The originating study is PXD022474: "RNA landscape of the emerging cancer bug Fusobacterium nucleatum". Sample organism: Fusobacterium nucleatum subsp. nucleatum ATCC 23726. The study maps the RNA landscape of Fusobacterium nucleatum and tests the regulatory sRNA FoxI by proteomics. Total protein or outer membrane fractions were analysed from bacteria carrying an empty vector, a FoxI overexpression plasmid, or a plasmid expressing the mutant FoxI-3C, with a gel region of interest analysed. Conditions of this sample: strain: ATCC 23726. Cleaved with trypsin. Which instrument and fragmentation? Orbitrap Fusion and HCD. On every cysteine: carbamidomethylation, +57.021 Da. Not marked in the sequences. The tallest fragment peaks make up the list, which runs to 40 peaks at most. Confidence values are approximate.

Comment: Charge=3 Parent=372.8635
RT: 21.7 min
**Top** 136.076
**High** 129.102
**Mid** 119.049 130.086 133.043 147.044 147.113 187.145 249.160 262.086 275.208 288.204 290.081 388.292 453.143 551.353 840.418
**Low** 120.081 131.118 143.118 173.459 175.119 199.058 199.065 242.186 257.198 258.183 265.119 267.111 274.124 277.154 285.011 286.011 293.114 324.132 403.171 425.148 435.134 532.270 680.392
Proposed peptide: YICEYIKK
Probability: 0.99
Runners-up: none
Formula: C52H81N11O14S | Monoisotopic mass: 1115.5685 Da | Explained intensity: 81% | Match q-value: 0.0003 | Protein: DegT/DnrJ/EryC1/StrS aminotransferase family protein (HMPREF0397_1958, D5RFH3) | Taxon: Fusobacterium nucleatum | Observed mass: 1115.569 Da | Order not shown by the fragments: Y1-I2
Annotated peaks: 129.102 [y1-H2O]; 130.086 [y1-NH3]; 133.043 [immonium C(cam)]; 136.076 [immonium Y]; 147.113 [y1]; 242.186 [int(IK)]; 249.160 [a2]; 257.198 [y2-H2O]; 258.183 [y2-NH3]; 262.086 [int(CE-CO)]; 265.119 [int(EY-CO)]; 274.124 [int(IC)]; 275.208 [y2]; 277.154 [b2]; 290.081 [int(CE)]; 293.114 [int(EY)]; 388.292 [y3]; 435.134 [int(CEY-H2O)]; 453.143 [int(CEY)]; 551.353 [y4]; 680.392 [y5]; 840.418 [y6]